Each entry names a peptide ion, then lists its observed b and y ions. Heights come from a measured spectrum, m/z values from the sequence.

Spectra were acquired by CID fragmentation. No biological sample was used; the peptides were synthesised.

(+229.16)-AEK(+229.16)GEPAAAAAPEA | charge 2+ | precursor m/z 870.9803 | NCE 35
  (1425.810,20) [b11]
  (1354.773,6) [b10]
  (1283.736,3) [b9]
  (1212.699,3) [b8]
  (1141.662,2) [b7]
  (973.572,7) [b5]
  (826.456,12) [b13(2+)]
  (768.389,2) [y9]
  (761.935,3) [b12(2+)]
  (713.409,100) [b11(2+)]
  (677.890,52) [b10(2+)]
  (642.372,22) [b9(2+)]
  (606.853,9) [b8(2+)]
  (571.335,3) [b7(2+)]
  (387.187,1) [y4]
  (316.150,5) [y3]

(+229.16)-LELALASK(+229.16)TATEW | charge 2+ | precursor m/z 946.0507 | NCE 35
  (1557.962,1) [b11]
  (1548.847,4) [y12]
  (1456.914,2) [b10]
  (1419.804,4) [y11]
  (1385.877,3) [b9]
  (1306.720,6) [y10]
  (1284.829,4) [b8]
  (1235.683,15) [y9]
  (1122.599,19) [y8]
  (1051.562,19) [y7]
  (964.530,6) [y6]
  (927.571,15) [b7]
  (844.006,100) [b12(2+)]
  (840.539,19) [b6]
  (779.484,22) [b11(2+)]
  (774.927,2) [y12(2+)]
  (769.502,39) [b5]
  (728.961,21) [b10(2+)]
  (710.406,3) [y11(2+)]
  (693.442,16) [b9(2+)]
  (656.418,22) [b4]
  (653.864,1) [y10(2+)]
  (642.918,16) [b8(2+)]
  (618.345,2) [y9(2+)]
  (607.272,1) [y5]
  (585.381,7) [b3]
  (561.803,2) [y8(2+)]
  (506.225,1) [y4]
  (472.297,10) [b2]
  (343.254,4) [b1]

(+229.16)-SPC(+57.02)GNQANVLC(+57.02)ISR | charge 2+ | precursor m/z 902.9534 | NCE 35
  (1630.788,10) [b13]
  (1543.756,5) [b12]
  (1488.705,100) [y13]
  (1430.672,11) [b11]
  (1391.652,9) [y12]
  (1270.641,23) [b10]
  (1231.621,23) [y11]
  (1174.600,9) [y10]
  (1157.557,33) [b9]
  (1060.557,14) [y9]
  (1058.489,28) [b8]
  (944.446,12) [b7]
  (932.498,31) [y8]
  (873.409,19) [b6]
  (861.461,26) [y7]
  (747.418,17) [y6]
  (745.350,81) [b5]
  (696.330,1) [y12(2+)]
  (648.350,30) [y5]
  (631.307,7) [b4]
  (616.314,3) [y11(2+)]
  (574.286,12) [b3]
  (535.266,20) [y4]
  (530.782,1) [y9(2+)]
  (431.234,2) [y7(2+)]
  (414.255,2) [b2]
  (375.235,6) [y3]
  (317.202,33) [b1]
  (262.151,3) [y2]

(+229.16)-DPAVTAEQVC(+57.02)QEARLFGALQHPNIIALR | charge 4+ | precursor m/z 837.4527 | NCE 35
  (1368.224,3) [y24(2+)]
  (1317.700,2) [y23(2+)]
  (1302.764,3) [y12]
  (1282.182,3) [y22(2+)]
  (1276.150,6) [b21(2+)]
  (1217.660,5) [y21(2+)]
  (1207.620,37) [b20(2+)]
  (1174.705,2) [y10]
  (1153.631,9) [y20(2+)]
  (1143.591,31) [b19(2+)]
  (1140.610,4) [b9]
  (1104.097,18) [y19(2+)]
  (1087.049,42) [b18(2+)]
  (1061.621,10) [y9]
  (1058.231,14) [b27(3+)]
  (1051.531,13) [b17(2+)]
  (1041.541,5) [b8]
  (1024.082,7) [y18(2+)]
  (1023.020,17) [b16(2+)]
  (1020.536,12) [b26(3+)]
  (1001.538,26) [y27(3+)]
  (996.857,7) [b25(3+)]
  (960.052,3) [y17(2+)]
  (959.162,8) [b24(3+)]
  (949.486,9) [b15(2+)]
  (945.508,3) [y25(3+)]
  (933.563,25) [y8]
  (921.468,6) [b23(3+)]
  (913.483,6) [b7]
  (912.485,3) [y24(3+)]
  (895.531,3) [y16(2+)]
  (892.944,12) [b14(2+)]
  (883.453,2) [b22(3+)]
  (878.803,3) [y23(3+)]
  (855.124,2) [y22(3+)]
  (851.102,11) [b21(3+)]
  (812.109,7) [y21(3+)]
  (796.504,100) [y7]
  (784.440,5) [b6]
  (781.962,1) [y14(2+)]
  (769.423,1) [y20(3+)]
  (736.400,2) [y19(3+)]
  (725.420,4) [y13(2+)]
  (713.403,5) [b5]
  (699.451,6) [y6]
  (683.057,5) [y18(3+)]
  (651.886,3) [y12(2+)]
  (640.371,1) [y17(3+)]
  (623.375,1) [y11(2+)]
  (612.355,10) [b4]
  (597.356,2) [y16(3+)]
  (587.856,1) [y10(2+)]
  (585.408,3) [y5]
  (513.287,4) [b3]
  (472.324,4) [y4]
  (467.285,7) [y8(2+)]
  (398.756,5) [y7(2+)]
  (359.240,2) [y3]
  (345.197,12) [b1]

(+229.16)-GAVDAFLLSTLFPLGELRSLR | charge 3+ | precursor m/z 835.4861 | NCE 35
  (1862.090,1) [y16]
  (1861.031,1) [b16]
  (1488.853,1) [y13]
  (1464.830,5) [b12]
  (1317.762,6) [b11]
  (1300.774,5) [y11]
  (1204.677,3) [b10]
  (1187.690,17) [y10]
  (1165.670,53) [b20(2+)]
  (1109.633,12) [y20(2+)]
  (1109.128,12) [b19(2+)]
  (1103.630,5) [b9]
  (1074.115,8) [y19(2+)]
  (1065.612,19) [b18(2+)]
  (1040.621,28) [y9]
  (1024.581,29) [y18(2+)]
  (1016.598,28) [b8]
  (967.067,100) [y17(2+)]
  (943.568,8) [y8]
  (931.549,9) [y16(2+)]
  (903.514,41) [b7]
  (858.014,17) [y15(2+)]
  (830.484,3) [y7]
  (801.472,28) [y14(2+)]
  (790.430,65) [b6]
  (773.463,8) [y6]
  (744.930,24) [y13(2+)]
  (701.414,22) [y12(2+)]
  (650.890,8) [y11(2+)]
  (644.420,9) [y5]
  (643.361,27) [b5]
  (594.348,15) [y10(2+)]
  (572.324,47) [b4]
  (531.336,4) [y4]
  (520.814,12) [y9(2+)]
  (472.288,4) [y8(2+)]
  (457.297,10) [b3]
  (415.746,3) [y7(2+)]
  (387.235,3) [y6(2+)]
  (375.235,13) [y3]
  (358.229,9) [b2]
  (322.714,12) [y5(2+)]
  (288.203,1) [y2]
  (287.192,5) [b1]
  (266.172,1) [y4(2+)]

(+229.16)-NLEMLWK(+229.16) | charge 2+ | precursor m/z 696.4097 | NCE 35
  (1048.606,40) [y6]
  (1016.544,29) [b6]
  (935.522,59) [y5]
  (830.464,83) [b5]
  (806.480,89) [y4]
  (717.380,62) [b4]
  (675.439,51) [y3]
  (586.340,100) [b3]
  (562.355,90) [y2]
  (457.297,31) [b2]
  (376.276,48) [y1]
  (344.213,44) [b1]

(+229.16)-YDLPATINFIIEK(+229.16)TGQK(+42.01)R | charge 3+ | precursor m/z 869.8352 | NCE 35
  (1987.154,1) [y15]
  (1619.888,5) [b12]
  (1604.932,4) [y11]
  (1490.889,6) [y10]
  (1377.762,3) [b10]
  (1343.821,6) [y9]
  (1264.677,8) [b9]
  (1230.737,20) [y8]
  (1217.193,35) [b17(2+)]
  (1132.141,13) [b16(2+)]
  (1117.609,30) [b8]
  (1108.136,18) [y17(2+)]
  (1068.111,7) [b15(2+)]
  (1050.623,100) [y16(2+)]
  (1039.601,9) [b14(2+)]
  (1003.566,13) [b7]
  (994.081,78) [y15(2+)]
  (988.610,29) [y6]
  (945.554,5) [y14(2+)]
  (910.036,9) [y13(2+)]
  (890.482,12) [b6]
  (859.512,18) [y12(2+)]
  (802.970,9) [y11(2+)]
  (789.434,19) [b5]
  (718.397,13) [b4]
  (672.414,8) [y9(2+)]
  (631.352,12) [y5]
  (621.345,35) [b3]
  (615.872,11) [y8(2+)]
  (530.305,13) [y4]
  (508.260,73) [b2]
  (494.809,19) [y6(2+)]
  (473.283,4) [y3]
  (393.234,8) [b1]
  (345.224,4) [y2]

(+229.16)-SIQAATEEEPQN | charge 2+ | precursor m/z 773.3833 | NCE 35
  (1188.595,100) [b9]
  (1116.480,2) [y10]
  (1059.552,16) [b8]
  (988.422,4) [y9]
  (930.509,10) [b7]
  (917.385,2) [y8]
  (846.348,8) [y7]
  (801.467,11) [b6]
  (745.300,12) [y6]
  (700.419,11) [b5]
  (629.382,3) [b4]
  (616.257,5) [y5]
  (558.345,5) [b3]
  (487.215,7) [y4]
  (430.286,2) [b2]
  (358.172,49) [y3]
  (261.119,1) [y2]

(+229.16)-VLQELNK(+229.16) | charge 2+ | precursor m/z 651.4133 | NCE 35
  (973.588,100) [y6]
  (926.551,20) [b6]
  (860.504,54) [y5]
  (812.508,29) [b5]
  (732.445,51) [y4]
  (699.424,63) [b4]
  (603.403,68) [y3]
  (570.381,46) [b3]
  (490.319,41) [y2]
  (442.323,48) [b2]
  (376.276,29) [y1]
  (329.239,69) [b1]

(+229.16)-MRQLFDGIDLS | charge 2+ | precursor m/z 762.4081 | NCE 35
  (1305.682,1) [b9]
  (1190.655,2) [b8]
  (1077.571,1) [b7]
  (1020.550,4) [b6]
  (905.523,2) [b5]
  (709.887,16) [b10(2+)]
  (653.345,100) [b9(2+)]
  (595.831,4) [b8(2+)]
  (582.306,3) [y10(2+)]
  (539.289,4) [b7(2+)]
  (510.779,56) [b6(2+)]
  (453.265,2) [b5(2+)]